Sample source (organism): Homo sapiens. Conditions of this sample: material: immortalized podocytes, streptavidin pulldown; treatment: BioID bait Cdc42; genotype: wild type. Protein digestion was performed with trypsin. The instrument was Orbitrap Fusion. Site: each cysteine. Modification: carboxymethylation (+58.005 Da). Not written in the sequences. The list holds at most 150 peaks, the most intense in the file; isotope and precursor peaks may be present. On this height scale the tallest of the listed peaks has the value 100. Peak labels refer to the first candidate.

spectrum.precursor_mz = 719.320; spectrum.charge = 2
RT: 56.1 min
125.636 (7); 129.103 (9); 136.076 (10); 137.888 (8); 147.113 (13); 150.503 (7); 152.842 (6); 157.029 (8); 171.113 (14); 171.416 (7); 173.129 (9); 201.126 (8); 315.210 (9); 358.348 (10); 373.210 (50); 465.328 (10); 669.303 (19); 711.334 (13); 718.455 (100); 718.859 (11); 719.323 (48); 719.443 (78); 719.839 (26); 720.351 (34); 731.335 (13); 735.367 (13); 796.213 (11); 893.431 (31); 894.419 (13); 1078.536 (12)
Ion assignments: 147.113 y1, 373.210 y3, 735.367 y6, 893.431 y8, 1078.536 y10, 129.103 y1-H2O, 171.113 a2, 719.323 prec²⁺
Peptide call: TPCNAGTFSQPEK (confidence 0.90)
Modified residues: only the fixed ones
Explained intensity: 31%
Bonds covered: 5 of 12
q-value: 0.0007
Observed mass: 1436.625 Da
Stretches of unproven order: T1-C3, N4-A5, G6-T7, F8-Q10, P11-E12